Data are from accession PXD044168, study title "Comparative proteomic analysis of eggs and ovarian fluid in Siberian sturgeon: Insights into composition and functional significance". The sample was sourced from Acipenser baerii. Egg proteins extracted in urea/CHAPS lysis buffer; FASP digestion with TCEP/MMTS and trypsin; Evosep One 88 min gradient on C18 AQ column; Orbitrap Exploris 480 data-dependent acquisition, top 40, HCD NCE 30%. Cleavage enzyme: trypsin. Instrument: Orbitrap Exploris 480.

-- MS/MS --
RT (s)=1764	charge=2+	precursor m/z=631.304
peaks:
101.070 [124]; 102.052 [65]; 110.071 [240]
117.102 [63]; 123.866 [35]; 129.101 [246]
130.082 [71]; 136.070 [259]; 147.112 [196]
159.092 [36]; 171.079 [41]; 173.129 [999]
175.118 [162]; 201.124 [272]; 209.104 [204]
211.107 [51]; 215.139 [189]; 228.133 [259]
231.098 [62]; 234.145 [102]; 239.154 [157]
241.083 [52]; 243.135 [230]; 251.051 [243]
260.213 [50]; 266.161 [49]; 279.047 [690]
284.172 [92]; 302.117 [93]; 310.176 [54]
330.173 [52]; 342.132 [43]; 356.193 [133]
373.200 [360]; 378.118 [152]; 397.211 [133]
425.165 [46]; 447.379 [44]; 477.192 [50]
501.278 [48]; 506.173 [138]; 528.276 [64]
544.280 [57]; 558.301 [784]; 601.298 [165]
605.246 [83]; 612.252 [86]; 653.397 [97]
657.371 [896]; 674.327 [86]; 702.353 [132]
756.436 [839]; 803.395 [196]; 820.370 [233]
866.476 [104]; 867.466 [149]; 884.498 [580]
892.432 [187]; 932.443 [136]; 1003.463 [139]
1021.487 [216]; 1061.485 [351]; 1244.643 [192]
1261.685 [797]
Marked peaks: 129.10 [y1-H2O] | 147.11 [y1] | 173.13 [a2] | 201.12 [b2] | 234.15 [y2] | 397.21 [y3] | 544.28 [y4] | 601.30 [y5] | 702.35 [y6] | 803.40 [y7] | 932.44 [y8] | 1061.49 [y9]
Proposed peptide: SIEETTGFYSK (0.99)
PTMs: none
Theoretical neutral mass: 1260.5874 Da
Intensity explained: 23%
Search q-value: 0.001
Precursor neutral mass: 1260.593 Da
Apparently also in the isolation window: C(mmts)EVQVVGQPTR (2+), giving 175.12 [y1] | 279.05 [b2] | 378.12 [b3] | 501.28 [y4] | 506.17 [b4] | 558.30 [y5] | 605.25 [b5] | 657.37 [y6] | 756.44 [y7] | 884.50 [y8]